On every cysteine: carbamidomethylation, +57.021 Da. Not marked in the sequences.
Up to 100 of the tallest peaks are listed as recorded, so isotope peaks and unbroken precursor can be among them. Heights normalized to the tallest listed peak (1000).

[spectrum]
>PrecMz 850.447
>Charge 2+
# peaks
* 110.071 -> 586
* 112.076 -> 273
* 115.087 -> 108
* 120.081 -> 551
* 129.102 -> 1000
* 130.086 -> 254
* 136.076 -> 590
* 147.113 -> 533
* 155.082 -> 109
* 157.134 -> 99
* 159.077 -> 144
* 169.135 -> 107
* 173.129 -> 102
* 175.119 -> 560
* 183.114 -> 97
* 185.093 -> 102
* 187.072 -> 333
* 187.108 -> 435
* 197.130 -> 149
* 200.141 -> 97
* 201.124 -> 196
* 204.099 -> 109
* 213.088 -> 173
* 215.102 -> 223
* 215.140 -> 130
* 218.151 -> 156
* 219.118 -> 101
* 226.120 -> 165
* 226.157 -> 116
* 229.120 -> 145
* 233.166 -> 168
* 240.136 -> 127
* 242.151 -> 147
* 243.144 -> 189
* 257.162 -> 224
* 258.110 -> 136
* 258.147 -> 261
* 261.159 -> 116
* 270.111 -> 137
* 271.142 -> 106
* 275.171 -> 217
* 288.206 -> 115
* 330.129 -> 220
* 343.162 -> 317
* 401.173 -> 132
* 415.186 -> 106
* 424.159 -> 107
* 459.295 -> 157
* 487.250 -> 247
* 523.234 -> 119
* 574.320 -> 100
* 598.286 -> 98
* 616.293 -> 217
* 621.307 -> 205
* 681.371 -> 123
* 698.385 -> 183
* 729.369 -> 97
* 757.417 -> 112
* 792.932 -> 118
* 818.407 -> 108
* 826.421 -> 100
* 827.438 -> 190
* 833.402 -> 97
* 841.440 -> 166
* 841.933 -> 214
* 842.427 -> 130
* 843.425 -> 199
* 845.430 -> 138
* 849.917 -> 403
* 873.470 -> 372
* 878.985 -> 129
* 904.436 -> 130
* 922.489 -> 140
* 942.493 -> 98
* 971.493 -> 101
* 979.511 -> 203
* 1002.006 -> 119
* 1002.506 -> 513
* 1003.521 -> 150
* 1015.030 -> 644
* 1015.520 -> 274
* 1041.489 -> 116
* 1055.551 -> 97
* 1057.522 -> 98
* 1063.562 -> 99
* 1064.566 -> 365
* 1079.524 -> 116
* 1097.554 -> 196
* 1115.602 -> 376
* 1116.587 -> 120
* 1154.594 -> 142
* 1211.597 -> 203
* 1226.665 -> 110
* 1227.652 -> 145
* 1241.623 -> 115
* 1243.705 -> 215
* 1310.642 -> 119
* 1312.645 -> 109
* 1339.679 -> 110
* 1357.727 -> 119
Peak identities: 147.113 -> y1 +K, 275.171 -> y2 +Q, 459.295 -> y4 +AL, 574.320 -> y5 +D, 873.470 -> y8 +GLE, 1002.506 -> y9 +E, 1115.602 -> y10 +L, 1243.705 -> y11 +K, 1357.727 -> y12 +N, 757.417 -> y13^2 +K(+27.99), 792.932 -> y14^2 +A, 187.072 -> b2 +DA, 343.162 -> b3 +K(+27.99), 698.385 -> b6 +NKL, 827.438 -> b7 +E, 1241.623 -> b11, 621.307 -> b11^2, 1312.645 -> b12 +A, 129.102 -> y1-18, 130.086 -> y1-17, 257.162 -> y2-18, 258.147 -> y2-17, 1226.665 -> y11-17, 979.511 -> b9-18, 159.077 -> a2, 841.440 -> precursor-18^2, 841.933 -> precursor-17^2, 415.186 -> internal-GLED, 842.427 -> precursor-17^2+i
Assignment: DAK(+27.99)NKLEGLEDALQK (fairly confident)
Mods: formylation on K3
Formula: C72H122N20O27
Monoisotopic mass: 1698.8788 Da
Precursor neutral mass: 1698.879 Da
Order taken from the database: G8-E10

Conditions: The sample is from Homo sapiens. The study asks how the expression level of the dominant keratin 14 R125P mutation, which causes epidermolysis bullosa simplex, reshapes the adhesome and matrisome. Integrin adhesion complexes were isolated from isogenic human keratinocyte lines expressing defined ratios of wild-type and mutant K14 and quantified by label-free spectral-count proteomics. Protease for the digest: trypsin. MS used: Q Exactive HF.